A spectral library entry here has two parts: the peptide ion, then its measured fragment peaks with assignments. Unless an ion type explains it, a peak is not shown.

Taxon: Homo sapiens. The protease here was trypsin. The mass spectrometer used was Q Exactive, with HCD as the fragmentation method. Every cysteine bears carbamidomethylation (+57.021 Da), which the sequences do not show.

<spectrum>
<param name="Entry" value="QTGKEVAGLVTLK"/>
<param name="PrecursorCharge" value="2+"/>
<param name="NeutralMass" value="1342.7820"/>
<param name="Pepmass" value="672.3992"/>
<mz>663.888 663.392 129.102 929.567 361.244 147.113 701.455 800.522 260.197 1114.684 186.124 630.418 527.245 230.113 608.371 626.315 130.086 557.846 534.294 212.103 460.313 533.797 867.460 101.071 1067.582 966.531 202.118 397.218 398.203 1084.608 542.806 965.545 1066.597</mz>
<rel_int>100 59 23 12 11 11 11 9 8 8 7 6 5 5 4 4 4 4 3 3 3 3 3 3 3 2 2 2 2 2 2 2 2</rel_int>
<ann>"parent-NH3++" "parent-H2O++" "y1-H2O+" "y9+" "y3+" "y1+" "y7+" "y8+" "y2+" "y11+" "internal GK" "y6+" "b5-NH3+" "b2+" "y12++" "b6-NH3+" "y1-NH3+" "y11++" "b11-NH3++" "b2-H2O+" "y4+" "b11-H2O++" "b9-NH3+" "a1+" "b11-NH3+" "b10-NH3+" "a2+" "b4-H2O+" "b4-NH3+" "b11+" "b11++" "b10-H2O+" "b11-H2O+"</ann>
</spectrum>
Confidence: 0.99

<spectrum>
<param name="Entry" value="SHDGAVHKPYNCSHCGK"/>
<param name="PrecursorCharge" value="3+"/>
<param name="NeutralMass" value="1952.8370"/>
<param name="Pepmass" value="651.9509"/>
<mz>225.098 865.376 1122.448 561.725 416.706 622.937 646.278 340.123 807.852 567.248 266.160 832.400 625.768 694.293 704.302 197.102 856.863 862.320 364.161 352.661 204.134</mz>
<rel_int>100 70 64 53 45 33 23 22 21 21 20 14 11 11 11 9 8 8 7 6 5</rel_int>
<ann>"b2+" "y15++" "y9+" "y9++" "b8++" "y16+++" "parent-NH3+++" "b3+" "y14++" "b6+" "internal HK" "b8+" "y10++" "y11++" "b7+" "a2+" "y15-NH3++" "y7+" "y3+" "b7++" "y2+"</ann>
</spectrum>
Confidence: 0.99

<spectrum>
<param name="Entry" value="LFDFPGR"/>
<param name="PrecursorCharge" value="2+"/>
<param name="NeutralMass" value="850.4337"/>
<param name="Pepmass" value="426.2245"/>
<mz>86.097 591.288 233.165 120.081 476.262 738.356 329.193 261.160 312.166 376.186 175.119 70.066 263.102 235.108 574.266 369.680 720.345 573.275 458.252 232.140 459.235</mz>
<rel_int>100 88 68 59 54 34 23 12 9 9 5 4 4 3 2 2 2 1 1 1 1</rel_int>
<ann>"imm(L/I)" "y5+" "a2+" "imm(F)" "y4+" "y6+" "y3+" "b2+" "y3-NH3+" "b3+" "y1+" "imm(P)" "internal FD" "internal FD-CO" "y5-NH3+" "y6++" "y6-H2O+" "y5-H2O+" "y4-H2O+" "y2+" "y4-NH3+"</ann>
</spectrum>
Confidence: 0.99

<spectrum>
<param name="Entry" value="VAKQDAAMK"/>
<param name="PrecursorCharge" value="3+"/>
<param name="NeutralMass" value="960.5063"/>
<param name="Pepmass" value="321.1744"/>
<mz>72.081 129.102 431.726 663.312 84.081 147.113 396.207 200.139 646.288 535.255 278.153 130.086 349.190 143.118 104.053 420.228 423.213 387.694 645.302 443.224 171.112 386.167 271.650 328.198 84.045 101.071 258.108 542.298</mz>
<rel_int>100 57 27 19 16 16 10 9 9 7 7 7 6 6 6 5 4 4 4 3 3 2 2 2 1 1 1 1</rel_int>
<ann>"imm(V)" "y1-H2O+" "y8++" "y6+" "imm(K-NH3)" "y1+" "y7++" "internal AK" "y6-NH3+" "y5+" "y2+" "y1-NH3+" "y3+" "a2+" "imm(M)" "y4+" "y8-NH3++" "y7-NH3++" "y6-H2O+" "internal AKQD" "b2+" "internal QDAA" "b5++" "internal AKQ" "imm(Q-NH3)" "imm(Q)" "internal DAA" "b5+"</ann>
</spectrum>
Confidence: 0.90